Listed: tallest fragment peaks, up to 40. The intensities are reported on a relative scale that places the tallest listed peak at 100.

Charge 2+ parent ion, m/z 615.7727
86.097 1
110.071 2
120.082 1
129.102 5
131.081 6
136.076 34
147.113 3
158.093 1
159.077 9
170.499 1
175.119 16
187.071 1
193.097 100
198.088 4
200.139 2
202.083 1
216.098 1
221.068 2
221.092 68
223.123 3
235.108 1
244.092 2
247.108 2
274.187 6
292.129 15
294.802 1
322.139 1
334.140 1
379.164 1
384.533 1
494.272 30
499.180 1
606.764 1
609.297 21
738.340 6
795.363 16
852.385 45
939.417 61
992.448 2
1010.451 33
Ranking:
* GYASGGEDGYVR, high
Modifications: none | Formula: C52H75N15O20 | Calculated monoisotopic mass: 1229.5313 Da | Precursor error: -0.4 ppm | Matched intensity: 95% | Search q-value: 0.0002 | Measured neutral mass: 1229.531 Da
Matched peaks:
86.097 1 n/a
110.071 2 n/a
120.082 1 n/a
129.102 5 n/a
131.081 6 AS-28 internal
136.076 34 imm. Y
147.113 3 n/a
158.093 1 y1-17
159.077 9 AS internal
170.499 1 n/a
175.119 16 y1
187.071 1 GE internal
193.097 100 a2
198.088 4 ASG-18 internal
200.139 2 n/a
202.083 1 SGG internal
216.098 1 ASG internal
221.068 2 n/a
221.092 68 b2
223.123 3 n/a
235.108 1 YA internal
244.092 2 GGE internal
247.108 2 n/a
274.187 6 y2
292.129 15 b3
294.802 1 n/a
322.139 1 YAS internal
334.140 1 n/a
379.164 1 b4
384.533 1 n/a
494.272 30 y4
499.180 1 n/a
606.764 1 prec-18^2+
609.297 21 y5
738.340 6 y6
795.363 16 y7
852.385 45 y8
939.417 61 y9
992.448 2 y10-18
1010.451 33 y10

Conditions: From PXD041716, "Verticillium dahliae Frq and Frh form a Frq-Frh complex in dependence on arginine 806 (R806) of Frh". The biological source of the sample is Verticillium dahliae JR2. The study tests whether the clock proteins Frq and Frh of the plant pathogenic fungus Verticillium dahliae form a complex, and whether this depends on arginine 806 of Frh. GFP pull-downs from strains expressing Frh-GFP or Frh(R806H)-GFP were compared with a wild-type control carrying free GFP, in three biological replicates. Sample details: strain: JR2; material: mycelium; medium: simulated xylem medium; time: 2 days; extract: GFP pull-down eluate. The sample was digested using trypsin. Recorded on Q Exactive HF. Fragment peaks have been charge-reduced to 1+ wherever their charge could be determined.